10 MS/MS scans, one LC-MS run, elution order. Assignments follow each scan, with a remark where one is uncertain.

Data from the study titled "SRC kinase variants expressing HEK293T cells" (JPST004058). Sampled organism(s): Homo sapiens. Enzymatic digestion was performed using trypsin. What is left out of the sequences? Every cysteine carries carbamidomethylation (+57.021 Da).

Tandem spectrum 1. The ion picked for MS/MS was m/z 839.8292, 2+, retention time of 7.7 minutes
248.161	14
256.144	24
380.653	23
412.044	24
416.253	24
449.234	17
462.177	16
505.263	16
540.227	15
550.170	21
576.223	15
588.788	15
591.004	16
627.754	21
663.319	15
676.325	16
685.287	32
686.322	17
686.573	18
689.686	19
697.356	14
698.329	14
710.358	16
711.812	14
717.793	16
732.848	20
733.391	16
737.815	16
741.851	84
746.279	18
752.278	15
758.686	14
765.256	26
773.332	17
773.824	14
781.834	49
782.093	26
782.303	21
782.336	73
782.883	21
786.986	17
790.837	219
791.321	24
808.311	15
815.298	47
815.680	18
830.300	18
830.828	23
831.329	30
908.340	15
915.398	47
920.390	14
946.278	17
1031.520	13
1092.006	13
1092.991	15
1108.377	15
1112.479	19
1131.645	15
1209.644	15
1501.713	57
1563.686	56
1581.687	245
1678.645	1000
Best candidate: ASS(ph)HSSQT(ph)QGGGSVTK
Confidence: 0.40
Close rivals: ASSHS(ph)SQT(ph)QGGGSVTK [0.25]; ASS(ph)HSS(ph)QTQGGGSVTK [0.05]; ASS(ph)HSSQTQGGGS(ph)VTK [0.05]
Fragment assignments, taking the likeliest candidate:
248.161  y2
733.391  y8
550.170  b5
765.256  b7
946.278  b8
416.253  y4-H2O
1031.520  y11-H3PO4
1112.479  y11-NH3
711.812  y14-H3PO4²⁺
752.278  y14-NH3²⁺
717.793  b15-H3PO4²⁺
790.837  parent-H3PO4²⁺
830.828  parent-H2O²⁺
831.329  parent-NH3²⁺

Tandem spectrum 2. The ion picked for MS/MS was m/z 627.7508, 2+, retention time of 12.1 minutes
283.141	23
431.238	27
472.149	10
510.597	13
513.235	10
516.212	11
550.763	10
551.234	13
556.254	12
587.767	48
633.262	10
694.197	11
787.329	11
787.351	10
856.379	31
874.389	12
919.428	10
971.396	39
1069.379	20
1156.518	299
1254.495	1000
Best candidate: GKDS(ph)LY(ph)AQGR
Confidence: 0.90
Modified residues: phosphorylation on S4 and phosphorylation on Y6; Calculated mass: 1253.4843 Da
Fragment assignments:
431.238  y4
787.351  y6
1069.379  y8
856.379  y7-H3PO4
971.396  y8-H3PO4
283.141  b3-H2O
1254.495  parent

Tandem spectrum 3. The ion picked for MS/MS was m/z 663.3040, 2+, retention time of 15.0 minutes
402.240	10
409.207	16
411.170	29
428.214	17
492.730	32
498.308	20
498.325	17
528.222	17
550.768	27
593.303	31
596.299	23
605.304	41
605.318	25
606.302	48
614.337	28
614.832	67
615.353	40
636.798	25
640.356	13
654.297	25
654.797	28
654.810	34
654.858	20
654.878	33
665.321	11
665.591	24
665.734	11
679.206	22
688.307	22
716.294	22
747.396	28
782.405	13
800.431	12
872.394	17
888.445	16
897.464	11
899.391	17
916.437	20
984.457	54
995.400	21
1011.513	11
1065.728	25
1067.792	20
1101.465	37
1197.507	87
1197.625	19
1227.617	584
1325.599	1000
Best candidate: KPSDS(ph)TDLASPK
Confidence: 0.45
Close rivals: KPSDST(ph)DLASPK [0.30]; KPSDSTDLAS(ph)PK [0.15]
Fragment assignments, taking the likeliest candidate:
402.240  y4
1197.507  y11
428.214  b4
995.400  b9
984.457  b10-H3PO4
492.730  b10-H3PO4²⁺
654.297  parent-H2O²⁺
654.797  parent-NH3²⁺
1325.599  parent

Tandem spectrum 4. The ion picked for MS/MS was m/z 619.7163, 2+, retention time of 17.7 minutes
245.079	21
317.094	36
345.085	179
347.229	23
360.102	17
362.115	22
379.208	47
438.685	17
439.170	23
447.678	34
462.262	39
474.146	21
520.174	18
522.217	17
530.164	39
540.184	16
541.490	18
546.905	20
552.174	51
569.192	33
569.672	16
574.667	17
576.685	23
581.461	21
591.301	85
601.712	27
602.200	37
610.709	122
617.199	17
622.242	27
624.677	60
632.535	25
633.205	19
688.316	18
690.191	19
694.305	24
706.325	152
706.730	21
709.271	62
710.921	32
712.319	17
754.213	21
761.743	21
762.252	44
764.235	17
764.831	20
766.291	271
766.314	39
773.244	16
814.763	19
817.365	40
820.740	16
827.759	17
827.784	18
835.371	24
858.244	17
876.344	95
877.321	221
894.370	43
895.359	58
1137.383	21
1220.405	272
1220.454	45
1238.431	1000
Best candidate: TY(ph)QGSY(ph)GFR
Confidence: 0.99
Modified residues: phosphorylation on Y2 and phosphorylation on Y6; Calculated mass: 1237.4206 Da
Fragment assignments:
379.208  y3
622.242  y4
709.271  y5
766.291  y6
447.678  y7²⁺
1137.383  y8
569.192  y8²⁺
345.085  b2
530.164  b4
617.199  b5
876.344  y7-H2O
877.321  y7-NH3
439.170  y7-NH3²⁺
317.094  a2
610.709  parent-H2O²⁺
1238.431  parent

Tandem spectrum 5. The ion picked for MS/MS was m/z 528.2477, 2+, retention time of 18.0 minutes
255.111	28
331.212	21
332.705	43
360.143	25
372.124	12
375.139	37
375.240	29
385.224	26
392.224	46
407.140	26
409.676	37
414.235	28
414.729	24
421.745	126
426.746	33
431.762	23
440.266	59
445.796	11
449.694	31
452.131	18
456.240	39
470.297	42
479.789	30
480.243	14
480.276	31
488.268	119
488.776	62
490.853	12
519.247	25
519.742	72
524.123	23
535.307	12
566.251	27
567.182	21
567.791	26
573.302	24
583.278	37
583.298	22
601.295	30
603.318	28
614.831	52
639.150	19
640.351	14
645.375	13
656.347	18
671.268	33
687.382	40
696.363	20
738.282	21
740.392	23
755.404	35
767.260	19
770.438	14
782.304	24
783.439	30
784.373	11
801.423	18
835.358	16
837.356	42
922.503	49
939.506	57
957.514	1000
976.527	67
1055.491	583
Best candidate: DRLSET(ph)VR
Confidence: 0.65
Close rivals: DRLS(ph)ETVR [0.25]
Fragment assignments, taking the likeliest candidate:
671.268  y5
784.373  y6
385.224  b3
601.295  b5
782.304  b6
573.302  y5-H3PO4
421.745  y7-H3PO4²⁺
255.111  b2-NH3
583.278  b5-H2O
519.247  parent-H2O²⁺
519.742  parent-NH3²⁺
1055.491  parent

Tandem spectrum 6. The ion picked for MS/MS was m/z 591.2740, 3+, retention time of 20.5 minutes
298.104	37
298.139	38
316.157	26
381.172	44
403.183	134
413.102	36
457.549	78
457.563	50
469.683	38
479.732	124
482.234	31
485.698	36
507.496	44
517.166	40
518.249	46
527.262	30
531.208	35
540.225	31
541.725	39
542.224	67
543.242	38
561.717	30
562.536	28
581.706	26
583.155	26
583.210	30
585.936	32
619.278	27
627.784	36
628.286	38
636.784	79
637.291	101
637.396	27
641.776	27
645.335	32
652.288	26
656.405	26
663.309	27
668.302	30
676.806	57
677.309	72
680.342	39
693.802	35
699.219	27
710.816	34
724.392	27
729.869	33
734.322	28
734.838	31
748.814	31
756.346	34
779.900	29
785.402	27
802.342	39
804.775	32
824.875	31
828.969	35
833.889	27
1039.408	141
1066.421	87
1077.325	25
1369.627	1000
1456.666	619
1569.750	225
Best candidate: DSLSPGQERPY(ph)STVR
Confidence: 0.70
Close rivals: DSLSPGQERPYS(ph)TVR [0.15]; DSLSPGQERPYST(ph)VR [0.05]
Fragment assignments, taking the likeliest candidate:
802.342  y6
479.732  y7²⁺
636.784  y10²⁺
1369.627  y11
1456.666  y12
1569.750  y13
403.183  b4
627.784  y10-H2O²⁺
628.286  y10-NH3²⁺
676.806  y11-NH3²⁺
298.139  b3-H2O
482.234  b5-H2O
668.302  b7-NH3
637.291  y10²⁺ isotope
677.309  y11-NH3²⁺ isotope

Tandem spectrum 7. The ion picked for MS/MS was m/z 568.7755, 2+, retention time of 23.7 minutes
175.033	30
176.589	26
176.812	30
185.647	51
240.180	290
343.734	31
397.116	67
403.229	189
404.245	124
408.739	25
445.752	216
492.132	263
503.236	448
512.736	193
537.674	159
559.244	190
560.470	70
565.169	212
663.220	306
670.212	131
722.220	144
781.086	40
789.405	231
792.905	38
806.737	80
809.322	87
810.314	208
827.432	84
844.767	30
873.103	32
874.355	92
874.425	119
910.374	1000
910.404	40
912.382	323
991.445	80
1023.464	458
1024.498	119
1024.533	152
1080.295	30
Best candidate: ILTYY(ph)GAQK
Confidence: 0.65
Close rivals: ILTY(ph)YGAQK [0.30]
Fragment assignments, taking the likeliest candidate:
403.229  y4
809.322  y6
910.374  y7
1023.464  y8
565.169  internal TYY(ph)G

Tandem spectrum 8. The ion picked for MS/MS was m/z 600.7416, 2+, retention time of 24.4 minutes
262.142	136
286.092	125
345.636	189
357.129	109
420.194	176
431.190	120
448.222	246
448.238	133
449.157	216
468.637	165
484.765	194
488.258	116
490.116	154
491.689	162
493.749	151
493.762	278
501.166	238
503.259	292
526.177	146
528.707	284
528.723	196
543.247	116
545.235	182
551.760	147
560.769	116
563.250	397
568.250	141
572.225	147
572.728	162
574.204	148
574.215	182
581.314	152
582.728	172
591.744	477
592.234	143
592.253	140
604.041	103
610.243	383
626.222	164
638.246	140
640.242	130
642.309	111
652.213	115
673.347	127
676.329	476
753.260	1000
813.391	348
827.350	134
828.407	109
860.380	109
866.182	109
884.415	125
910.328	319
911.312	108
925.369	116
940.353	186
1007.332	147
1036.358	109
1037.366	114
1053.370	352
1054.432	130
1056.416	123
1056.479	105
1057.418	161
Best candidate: GSY(ph)HLDWDK
Confidence: 0.98
Modified residues: phosphorylation on Y3; Calculated mass: 1199.4649 Da
Fragment assignments:
262.142  y2
448.222  y3
563.250  y4
676.329  y5
813.391  y6
1056.416  y7
528.707  y7²⁺
572.225  y8²⁺
753.260  b6
431.190  y3-NH3
545.235  y4-H2O
1036.358  b8-H2O
551.760  parent-H3PO4²⁺
591.744  parent-H2O²⁺
592.234  parent-NH3²⁺
572.728  y8²⁺ isotope
1037.366  b8-H2O isotope
1057.418  y7 isotope

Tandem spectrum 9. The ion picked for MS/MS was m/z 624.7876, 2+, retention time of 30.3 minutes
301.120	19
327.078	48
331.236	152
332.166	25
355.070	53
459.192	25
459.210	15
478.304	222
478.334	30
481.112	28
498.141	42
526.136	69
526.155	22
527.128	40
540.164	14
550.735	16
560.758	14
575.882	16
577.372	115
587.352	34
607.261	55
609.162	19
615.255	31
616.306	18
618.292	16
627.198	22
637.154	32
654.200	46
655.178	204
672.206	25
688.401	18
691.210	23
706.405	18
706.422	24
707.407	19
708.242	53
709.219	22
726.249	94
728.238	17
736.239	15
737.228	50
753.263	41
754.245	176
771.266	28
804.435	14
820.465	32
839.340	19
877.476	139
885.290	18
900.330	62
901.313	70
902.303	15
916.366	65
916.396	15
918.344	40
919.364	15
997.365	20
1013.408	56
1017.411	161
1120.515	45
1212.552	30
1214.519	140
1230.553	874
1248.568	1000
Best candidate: QY(ph)GNEVFLAK
Confidence: 0.99
Modified residues: phosphorylation on Y2; Calculated mass: 1247.5588 Da
Fragment assignments:
331.236  y3
478.304  y4
577.372  y5
706.422  y6
820.465  y7
877.476  y8
1120.515  y9
560.758  y9²⁺
672.206  b5
771.266  b6
918.344  b7
688.401  y6-H2O
355.070  b2-NH3
526.136  b4-NH3
654.200  b5-H2O
655.178  b5-NH3
753.263  b6-H2O
754.245  b6-NH3
900.330  b7-H2O
901.313  b7-NH3
1013.408  b8-H2O
1248.568  parent

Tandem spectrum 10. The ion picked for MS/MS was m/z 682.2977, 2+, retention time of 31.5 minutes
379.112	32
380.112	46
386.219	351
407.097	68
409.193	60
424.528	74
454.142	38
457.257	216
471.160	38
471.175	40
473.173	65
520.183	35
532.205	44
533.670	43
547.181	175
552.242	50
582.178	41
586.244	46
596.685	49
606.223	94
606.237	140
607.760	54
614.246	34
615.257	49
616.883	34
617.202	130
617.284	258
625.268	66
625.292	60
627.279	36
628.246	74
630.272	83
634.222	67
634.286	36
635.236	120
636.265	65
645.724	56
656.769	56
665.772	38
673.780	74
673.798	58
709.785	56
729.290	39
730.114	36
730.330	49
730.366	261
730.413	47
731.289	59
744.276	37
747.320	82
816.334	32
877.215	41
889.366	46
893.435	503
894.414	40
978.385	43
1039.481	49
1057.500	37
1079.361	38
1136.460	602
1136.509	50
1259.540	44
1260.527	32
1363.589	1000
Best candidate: NIY(ph)YLCAPNR
Confidence: 0.99
Modified residues: phosphorylation on Y3; Calculated mass: 1362.5792 Da
Fragment assignments:
386.219  y3
457.257  y4
617.284  y5
730.366  y6
893.435  y7
1136.460  y8
625.268  y9²⁺
471.160  b3
634.222  b4
747.320  b5
978.385  b7
454.142  b3-NH3
617.202  b4-NH3
729.290  b5-H2O
606.237  a4
673.780  parent-NH3²⁺
1363.589  parent
520.183  internal IY(ph)Y